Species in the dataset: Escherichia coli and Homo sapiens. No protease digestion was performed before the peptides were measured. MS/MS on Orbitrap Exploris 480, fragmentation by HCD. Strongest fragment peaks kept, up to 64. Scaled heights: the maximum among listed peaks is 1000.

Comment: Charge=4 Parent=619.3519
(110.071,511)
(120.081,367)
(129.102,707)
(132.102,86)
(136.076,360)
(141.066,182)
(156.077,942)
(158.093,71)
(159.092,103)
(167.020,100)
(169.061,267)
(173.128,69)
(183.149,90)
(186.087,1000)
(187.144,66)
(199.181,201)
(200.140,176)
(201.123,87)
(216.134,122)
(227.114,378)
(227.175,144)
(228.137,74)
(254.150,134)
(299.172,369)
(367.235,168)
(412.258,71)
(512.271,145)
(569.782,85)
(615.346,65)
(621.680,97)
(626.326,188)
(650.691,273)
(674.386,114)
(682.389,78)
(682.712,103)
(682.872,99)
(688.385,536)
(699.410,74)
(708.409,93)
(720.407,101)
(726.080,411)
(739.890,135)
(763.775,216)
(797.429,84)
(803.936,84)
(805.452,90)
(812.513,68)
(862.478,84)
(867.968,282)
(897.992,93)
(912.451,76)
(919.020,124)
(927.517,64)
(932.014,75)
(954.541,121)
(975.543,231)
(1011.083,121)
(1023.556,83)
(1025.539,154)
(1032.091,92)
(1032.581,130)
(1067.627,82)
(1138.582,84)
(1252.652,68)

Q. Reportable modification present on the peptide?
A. No, none to report.

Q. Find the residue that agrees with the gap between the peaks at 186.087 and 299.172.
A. The difference is 113.085, which corresponds to leucine or isoleucine (L/I), residue mass 113.084.

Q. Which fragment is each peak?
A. 156.077 (y1 +H), 227.114 (y2 +A), 512.271 (y9(2+)), 569.782 (y10(2+) +D), 626.326 (y11(2+) +L), 682.872 (y12(2+) +I), 739.890 (y13(2+) +N), 803.936 (y14(2+) +K), 867.968 (y16(2+) +GA), 932.014 (y17(2+) +K), 621.680 (y17(3+)), 650.691 (y18(3+) +S), 688.385 (y19(3+) +L), 726.080 (y20(3+) +L), 763.775 (y21(3+) +L), 186.087 (b2 +AN), 299.172 (b3 +L), 412.258 (b4 +L), 1023.556 (y19-NH3(2+)), 169.061 (b2-NH3), 158.093 (a2), 173.128 (int(LS-CO)), 199.181 (int(LL-CO)), 200.140 (int(AK)), 201.123 (int(LS)), 216.134 (int(SK)), 227.175 (int(LL)), 110.071 (H immonium)

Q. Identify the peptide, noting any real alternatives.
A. ANLLLSKGAKNILDVARQLNDAH
Confidence in the match: secure, 99%
Close rivals: none in contention

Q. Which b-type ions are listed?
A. b2, b3 and b4.